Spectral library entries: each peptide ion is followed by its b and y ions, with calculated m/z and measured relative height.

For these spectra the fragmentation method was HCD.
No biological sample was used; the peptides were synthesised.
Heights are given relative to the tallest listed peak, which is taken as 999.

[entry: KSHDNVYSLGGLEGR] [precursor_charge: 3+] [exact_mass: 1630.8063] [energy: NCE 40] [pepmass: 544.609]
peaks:
175.119/210 [y1]
232.140/280 [y2]
291.635/90 [b5^2+]
341.169/50 [b6^2+]
361.183/150 [y3]
422.701/20 [b7^2+]
468.220/50 [b4]
474.267/60 [y4]
531.289/240 [y5]
582.263/90 [b5]
588.310/999 [y6]
636.323/30 [b12^2+]
681.331/160 [b6]
701.394/200 [y7]
788.426/350 [y8]
844.395/20 [b7]
931.427/50 [b8]
951.489/60 [y9]

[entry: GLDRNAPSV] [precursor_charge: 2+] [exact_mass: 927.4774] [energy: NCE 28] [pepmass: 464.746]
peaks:
118.086/150 [y1]
171.113/60 [b2]
205.118/70 [y2]
302.171/390 [y3]
314.164/60 [b6^2+]
362.690/180 [b7^2+]
373.208/10 [y4]
406.206/80 [b8^2+]
442.241/40 [b4]
556.284/110 [b5]
627.321/999 [b6]
643.352/40 [y6]
758.379/260 [y7]
811.406/370 [b8]

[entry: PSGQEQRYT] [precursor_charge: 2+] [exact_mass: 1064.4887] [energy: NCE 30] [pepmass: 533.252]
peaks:
120.066/50 [y1]
185.092/330 [b2]
242.114/60 [b3]
283.129/30 [y2]
370.172/100 [b4]
392.191/160 [b7^2+]
412.698/10 [y6^2+]
439.230/100 [y3]
441.209/50 [y7^2+]
473.723/200 [b8^2+]
484.725/30 [y8^2+]
499.215/60 [b5]
567.289/220 [y4]
696.331/240 [y5]
783.374/30 [b7]
824.390/90 [y6]
881.411/699 [y7]
968.443/999 [y8]

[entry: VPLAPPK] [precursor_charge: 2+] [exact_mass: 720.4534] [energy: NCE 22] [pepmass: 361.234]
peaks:
147.113/20 [y1]
197.128/40 [b2]
311.700/999 [y6^2+]
341.218/130 [y3]
381.250/10 [b4]
412.255/80 [y4]
525.340/110 [y5]
622.392/150 [y6]

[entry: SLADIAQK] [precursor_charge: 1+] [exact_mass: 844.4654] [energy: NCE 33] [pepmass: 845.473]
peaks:
147.113/110 [y1]
201.123/460 [b2]
272.160/210 [b3]
275.171/270 [y2]
346.208/709 [y3]
387.187/999 [b4]
459.293/340 [y4]
500.271/260 [b5]
571.309/180 [b6]
574.320/160 [y5]
645.357/140 [y6]
699.367/40 [b7]
758.441/20 [y7]

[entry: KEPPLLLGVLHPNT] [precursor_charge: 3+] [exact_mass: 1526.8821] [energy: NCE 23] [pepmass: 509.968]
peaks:
120.066/20 [y1]
331.161/100 [y3]
339.713/150 [b6^2+]
340.690/20 [y6^2+]
369.201/30 [y7^2+]
396.255/140 [b7^2+]
424.766/120 [b8^2+]
425.743/320 [y8^2+]
452.250/40 [b4]
468.220/50 [y4]
474.300/50 [b9^2+]
482.285/40 [y9^2+]
565.334/450 [b5]
581.304/190 [y5]
599.371/60 [b11^2+]
635.880/20 [y12^2+]
678.419/999 [b6]
680.373/130 [y6]
704.919/50 [b13^2+]
737.394/899 [y7]
791.503/50 [b7]
848.524/90 [b8]
850.478/200 [y8]
947.592/10 [b9]
963.562/20 [y9]

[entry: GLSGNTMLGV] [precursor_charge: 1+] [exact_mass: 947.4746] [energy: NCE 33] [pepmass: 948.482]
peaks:
118.086/91 [y1]
171.113/840 [b2]
175.108/250 [y2]
258.145/636 [b3]
288.192/818 [y3]
315.166/340 [b4]
419.232/227 [y4]
429.209/590 [b5]
530.257/976 [b6]
661.297/999 [b7]
774.381/272 [b8]
831.403/136 [b9]